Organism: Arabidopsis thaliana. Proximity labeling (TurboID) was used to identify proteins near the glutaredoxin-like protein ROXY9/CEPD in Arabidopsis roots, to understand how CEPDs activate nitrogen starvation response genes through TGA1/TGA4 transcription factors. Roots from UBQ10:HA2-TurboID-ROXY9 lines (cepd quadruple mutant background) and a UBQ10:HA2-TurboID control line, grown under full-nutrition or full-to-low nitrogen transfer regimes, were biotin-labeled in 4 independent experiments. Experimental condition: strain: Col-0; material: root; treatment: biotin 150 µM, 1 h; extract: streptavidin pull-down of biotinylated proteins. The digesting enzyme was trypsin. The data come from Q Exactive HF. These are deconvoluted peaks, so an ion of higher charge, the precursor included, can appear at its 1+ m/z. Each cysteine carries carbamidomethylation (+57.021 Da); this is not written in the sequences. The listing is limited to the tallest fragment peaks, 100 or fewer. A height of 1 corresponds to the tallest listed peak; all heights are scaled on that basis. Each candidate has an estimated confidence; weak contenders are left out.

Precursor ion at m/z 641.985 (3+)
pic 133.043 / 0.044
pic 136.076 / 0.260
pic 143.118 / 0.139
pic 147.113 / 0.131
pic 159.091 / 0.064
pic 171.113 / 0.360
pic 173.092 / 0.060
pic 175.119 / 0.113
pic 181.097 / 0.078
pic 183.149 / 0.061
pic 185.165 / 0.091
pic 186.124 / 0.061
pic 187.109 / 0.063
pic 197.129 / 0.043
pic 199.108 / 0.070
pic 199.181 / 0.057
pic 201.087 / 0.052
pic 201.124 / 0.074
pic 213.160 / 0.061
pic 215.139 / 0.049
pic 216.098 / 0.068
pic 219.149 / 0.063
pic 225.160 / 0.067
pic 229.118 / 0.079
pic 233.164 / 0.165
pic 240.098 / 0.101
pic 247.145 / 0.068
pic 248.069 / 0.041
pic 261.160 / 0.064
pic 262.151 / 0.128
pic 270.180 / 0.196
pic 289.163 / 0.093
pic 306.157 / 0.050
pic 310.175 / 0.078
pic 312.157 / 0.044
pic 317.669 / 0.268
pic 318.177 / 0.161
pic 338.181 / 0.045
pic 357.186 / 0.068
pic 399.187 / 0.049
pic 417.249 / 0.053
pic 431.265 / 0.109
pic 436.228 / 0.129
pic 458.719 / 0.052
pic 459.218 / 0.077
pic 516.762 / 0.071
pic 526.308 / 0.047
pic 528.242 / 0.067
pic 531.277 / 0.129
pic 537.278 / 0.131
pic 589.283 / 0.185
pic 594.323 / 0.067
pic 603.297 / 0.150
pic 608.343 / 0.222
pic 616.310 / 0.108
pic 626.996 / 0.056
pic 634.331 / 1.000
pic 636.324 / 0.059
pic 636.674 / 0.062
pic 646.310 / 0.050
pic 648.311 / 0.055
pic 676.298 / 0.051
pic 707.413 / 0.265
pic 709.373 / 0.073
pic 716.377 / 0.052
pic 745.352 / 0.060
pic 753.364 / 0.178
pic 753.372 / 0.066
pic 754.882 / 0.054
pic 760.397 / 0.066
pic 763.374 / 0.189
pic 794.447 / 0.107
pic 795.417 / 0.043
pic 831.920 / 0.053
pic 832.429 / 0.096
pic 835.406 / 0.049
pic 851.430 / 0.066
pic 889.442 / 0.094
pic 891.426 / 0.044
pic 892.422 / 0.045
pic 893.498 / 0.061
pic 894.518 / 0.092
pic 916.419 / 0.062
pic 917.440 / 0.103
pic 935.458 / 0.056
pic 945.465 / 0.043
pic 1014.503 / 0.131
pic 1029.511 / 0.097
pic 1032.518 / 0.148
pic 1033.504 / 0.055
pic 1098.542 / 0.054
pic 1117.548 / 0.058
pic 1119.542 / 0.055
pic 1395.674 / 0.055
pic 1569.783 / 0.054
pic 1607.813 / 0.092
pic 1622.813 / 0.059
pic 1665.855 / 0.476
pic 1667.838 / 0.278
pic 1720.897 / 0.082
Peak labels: y6 (634.331); b2 (171.113); y6^2 (317.669); b3 (270.180); y7 (763.374); y10 (1032.518); a2 (143.118); y10-H2O (1014.503); y5 (537.278); y4 (436.228); y1 (175.119); int(AVFI) (431.265); y9-H2O (917.440); y3 (289.163); y10^2 (516.762); y9 (935.458); y11 (1119.542); b4 (417.249); int(PTAE) (399.187); b8 (892.422); immonium C(cam) (133.043)
Top candidate: VAVFIDCSPTAEPTFGGR
Match probability: 99%
Alternative assignments: none found
Mods: only the fixed ones | Calculated mass: 1922.9196 Da | Bonds covered: 12 of 17 | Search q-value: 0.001 | Measured neutral mass: 1922.933 Da | Residues whose order the peaks leave open: V1-A2, I5-C7, T10-A11